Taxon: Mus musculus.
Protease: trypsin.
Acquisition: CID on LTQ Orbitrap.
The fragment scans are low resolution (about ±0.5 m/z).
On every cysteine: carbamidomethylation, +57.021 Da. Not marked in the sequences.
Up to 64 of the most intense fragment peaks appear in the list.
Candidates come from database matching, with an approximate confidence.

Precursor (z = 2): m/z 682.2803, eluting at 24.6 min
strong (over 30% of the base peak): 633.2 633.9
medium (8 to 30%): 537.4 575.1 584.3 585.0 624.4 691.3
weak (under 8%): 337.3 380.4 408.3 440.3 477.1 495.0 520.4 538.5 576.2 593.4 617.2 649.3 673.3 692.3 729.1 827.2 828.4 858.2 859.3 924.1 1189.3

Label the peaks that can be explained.
* 440.3 = y4
* 537.4 = y5
* 691.3 = y7
* 827.2 = b7
* 408.3 = b4-H3PO4
* 575.1 = b5-H3PO4
* 729.1 = b7-H3PO4
* 633.2 = parent-H3PO4^2
* 538.5 = y5 M+1
* 576.2 = b5-H3PO4 M+1
* 692.3 = y7 M+1
* 828.4 = b7 M+1

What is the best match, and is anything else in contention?
(-17.03)-QRS(+79.97)AS(+79.97)PGPPPAR
Match confidence: 0.99

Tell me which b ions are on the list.
b7.

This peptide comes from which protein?
Splicing factor, arginine/serine-rich 19 (Scaf1, Q5U4C3), residues 489 to 500.